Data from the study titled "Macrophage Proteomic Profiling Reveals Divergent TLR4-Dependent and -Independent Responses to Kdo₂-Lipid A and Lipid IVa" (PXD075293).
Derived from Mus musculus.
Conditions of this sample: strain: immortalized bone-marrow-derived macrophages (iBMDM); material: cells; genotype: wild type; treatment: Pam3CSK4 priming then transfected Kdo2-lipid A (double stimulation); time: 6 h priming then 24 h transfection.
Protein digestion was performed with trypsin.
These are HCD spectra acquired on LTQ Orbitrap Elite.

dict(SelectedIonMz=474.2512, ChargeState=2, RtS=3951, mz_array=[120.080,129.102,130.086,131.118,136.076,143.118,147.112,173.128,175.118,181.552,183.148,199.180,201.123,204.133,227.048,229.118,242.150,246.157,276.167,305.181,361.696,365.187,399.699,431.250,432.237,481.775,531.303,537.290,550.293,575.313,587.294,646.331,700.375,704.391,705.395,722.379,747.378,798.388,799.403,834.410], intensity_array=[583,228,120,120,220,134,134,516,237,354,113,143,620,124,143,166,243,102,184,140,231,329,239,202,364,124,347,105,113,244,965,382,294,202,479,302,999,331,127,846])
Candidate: ISTDVWAR (prob. 0.99)
Elemental formula: C42H66N12O13
Precursor mass error: +0.7 ppm
Share of listed intensity explained: 40%
Cleavages seen: 7 of 7
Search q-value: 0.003
Specificity: one end was not made by the enzyme
Order not fixed by the main ion series: none
Ions assigned: 173.128 a2 | 175.118 y1 | 201.123 b2 | 246.157 y2 | 365.187 y6-H2O++ | 432.237 y3 | 531.303 y4 | 646.331 y5 | 747.378 y6 | 834.410 y7